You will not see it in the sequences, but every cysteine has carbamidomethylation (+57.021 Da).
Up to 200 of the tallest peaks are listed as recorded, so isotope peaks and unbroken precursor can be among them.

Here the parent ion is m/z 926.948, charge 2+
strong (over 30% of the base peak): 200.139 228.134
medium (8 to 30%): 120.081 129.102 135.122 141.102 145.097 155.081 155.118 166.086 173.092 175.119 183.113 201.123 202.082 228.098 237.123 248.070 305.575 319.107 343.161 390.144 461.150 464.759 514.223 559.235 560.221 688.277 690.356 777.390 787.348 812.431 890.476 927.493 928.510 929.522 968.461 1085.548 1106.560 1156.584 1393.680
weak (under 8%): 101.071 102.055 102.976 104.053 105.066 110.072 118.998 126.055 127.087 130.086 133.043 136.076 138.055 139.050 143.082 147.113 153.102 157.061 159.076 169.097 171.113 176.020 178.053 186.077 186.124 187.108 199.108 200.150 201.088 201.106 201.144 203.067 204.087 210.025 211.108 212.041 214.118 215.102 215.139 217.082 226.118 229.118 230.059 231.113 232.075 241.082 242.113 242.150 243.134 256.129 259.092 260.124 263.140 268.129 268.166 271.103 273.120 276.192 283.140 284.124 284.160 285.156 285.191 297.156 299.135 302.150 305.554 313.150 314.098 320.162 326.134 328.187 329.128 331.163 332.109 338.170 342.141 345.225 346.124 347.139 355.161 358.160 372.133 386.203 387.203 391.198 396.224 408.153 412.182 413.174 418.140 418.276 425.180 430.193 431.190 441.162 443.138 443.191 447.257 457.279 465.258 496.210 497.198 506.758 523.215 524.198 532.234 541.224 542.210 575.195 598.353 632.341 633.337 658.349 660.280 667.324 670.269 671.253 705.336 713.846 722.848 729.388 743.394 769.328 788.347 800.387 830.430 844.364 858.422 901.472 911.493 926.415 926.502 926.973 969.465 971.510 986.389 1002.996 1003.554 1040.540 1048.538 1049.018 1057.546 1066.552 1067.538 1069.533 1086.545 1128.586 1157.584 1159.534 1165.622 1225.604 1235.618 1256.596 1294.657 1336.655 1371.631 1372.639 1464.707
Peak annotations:
200.139: a2
228.134: b2
166.086: y1
343.161: b3
688.277: b6
787.348: b7
120.081: Imm-F
237.123: y2
461.150: int. DSEE
1156.584: b11
1085.548: b10
559.235: b5
430.193: b4
722.848: b14++
1066.552: y11
242.113: int. SAT-H2O
412.182: b4-H2O
326.134: b3-NH3
541.224: b5-H2O
102.055: Imm-E
314.098: int. DSE-H2O
346.124: int. SEE
211.108: b2-NH3
338.170: y3
260.124: int. SAT
542.210: b5-NH3
660.280: a6
386.203: int. IASN
1086.545: b10 13C
788.347: b7 13C
1157.584: b11 13C
332.109: int. DSE
713.846: b14-H2O++
1067.538: b10-H2O
358.160: int. EEV
1225.604: b12-H2O
1057.546: a10
670.269: b6-H2O
671.253: b6-NH3
1048.538: y11-H2O
1294.657: y13
285.191: int. VGK
1165.622: y12
320.162: y3-H2O
331.163: int. SATA
391.198: y4-H2O
844.364: b8
1128.586: a11
273.120: int. ASN
Proposed sequence: NIDSEEVGKIASNSATAF
Estimated confidence: confident
Elemental formula: C78H125N21O31 | Calculated monoisotopic mass: 1851.8850 Da | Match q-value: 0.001 | Taxon: Mus musculus | Precursor neutral mass: 1851.881 Da | Peptide ends: one end was not made by the enzyme | Residues the ladder does not order: N1-I2, K9-I10, S12-S14

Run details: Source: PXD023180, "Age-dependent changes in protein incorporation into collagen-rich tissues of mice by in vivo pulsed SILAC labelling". The origin of the sample is Mus musculus. Sample details: treatment: pulsed SILAC heavy lysine diet. Cleavage enzyme: trypsin. Fragmentation was done with HCD.